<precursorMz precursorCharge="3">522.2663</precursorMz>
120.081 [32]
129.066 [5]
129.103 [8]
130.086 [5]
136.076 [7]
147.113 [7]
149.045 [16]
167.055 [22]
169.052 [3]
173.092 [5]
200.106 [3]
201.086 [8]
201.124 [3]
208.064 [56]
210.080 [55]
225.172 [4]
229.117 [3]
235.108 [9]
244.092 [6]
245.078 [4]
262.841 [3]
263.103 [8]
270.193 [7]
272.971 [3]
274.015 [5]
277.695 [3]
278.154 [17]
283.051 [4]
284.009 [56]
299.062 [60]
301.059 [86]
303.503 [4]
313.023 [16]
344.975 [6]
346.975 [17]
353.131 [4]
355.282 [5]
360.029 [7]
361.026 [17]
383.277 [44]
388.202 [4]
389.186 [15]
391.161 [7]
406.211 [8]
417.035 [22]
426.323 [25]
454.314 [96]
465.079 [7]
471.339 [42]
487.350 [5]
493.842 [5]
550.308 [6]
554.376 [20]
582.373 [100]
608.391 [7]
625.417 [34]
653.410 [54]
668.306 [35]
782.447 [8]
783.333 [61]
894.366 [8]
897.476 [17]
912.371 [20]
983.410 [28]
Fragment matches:
- 120.081: Imm-F
- 129.103: y1-H2O
- 130.086: y1-NH3
- 147.113: y1
- 173.092: internal AE-CO
- 201.086: internal AE
- 235.108: internal DF-CO
- 244.092: internal DQ
- 245.078: internal ED
- 263.103: internal DF
- 270.193: b2
- 278.154: y2
- 355.282: a3
- 383.277: b3
- 388.202: y3-H2O
- 389.186: y3-NH3
- 391.161: internal FDQ
- 406.211: y3
- 454.314: b4
- 554.376: a5
- 582.373: b5
- 625.417: a6
- 653.410: b6
- 668.306: y5
- 782.447: b7
- 783.333: y6
- 894.366: y7-H2O
- 897.476: b8
- 912.371: y7
- 983.410: y8
Match: RLLAQAEDFDQMK, 99%
Modified residues: none | Mass error: +3.5 ppm | Protein: V-type proton ATPase subunit d 2 (ATP6V0D2, Q8N8Y2) | Protein's organism: Homo sapiens

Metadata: Sample organism: Homo sapiens. Precursor fragmentation: HCD.